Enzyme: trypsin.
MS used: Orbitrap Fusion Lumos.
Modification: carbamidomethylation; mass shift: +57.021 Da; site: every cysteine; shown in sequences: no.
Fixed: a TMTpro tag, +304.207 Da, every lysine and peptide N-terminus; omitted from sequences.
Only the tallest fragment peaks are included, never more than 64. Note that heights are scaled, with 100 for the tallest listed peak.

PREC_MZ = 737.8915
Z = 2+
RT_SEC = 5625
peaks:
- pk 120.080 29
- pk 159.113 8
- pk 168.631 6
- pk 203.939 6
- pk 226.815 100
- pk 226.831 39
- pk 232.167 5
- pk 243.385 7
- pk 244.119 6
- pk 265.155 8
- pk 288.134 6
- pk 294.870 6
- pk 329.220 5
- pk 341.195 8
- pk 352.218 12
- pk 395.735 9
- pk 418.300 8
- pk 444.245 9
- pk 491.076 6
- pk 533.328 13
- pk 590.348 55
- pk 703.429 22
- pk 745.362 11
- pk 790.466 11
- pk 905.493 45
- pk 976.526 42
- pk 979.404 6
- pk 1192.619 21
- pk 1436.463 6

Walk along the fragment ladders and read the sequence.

The uncharged mass of the precursor at m/z 737.8915 (2+) is 1473.768 Da.

b series read N-terminus first; origin at a proton (1.007):
b1 418.300: +417.293 = L/I with the terminal +304.21
b2 533.328: +115.028 = D
b3 590.348: +57.020 = G
b4 703.429: +113.081 = L/I
b5 790.466: +87.037 = S
b6 905.493: +115.027 = D
b7 976.526: +71.033 = A
What is left from the last b ion to MH+ less water: 480.24 = an unresolved gap

These steps get as far as LDGLSDA[gap 480.24], leaving the gaps open. Leu and Ile weigh the same, so both are written L.

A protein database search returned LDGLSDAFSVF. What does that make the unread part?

480.24: FSVF, 480.237 by calculation
Peptide mass: 1473.768 Da (calculated).

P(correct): 0.99
What each peak is: b3 at 590.35 | b6 at 905.49 | b7 at 976.53 | imm(F) at 120.08 | b4 at 703.43 | b9-H2O at 1192.62 | b2 at 533.33 | b5 at 790.47 | y2 at 265.16 | b1 at 418.30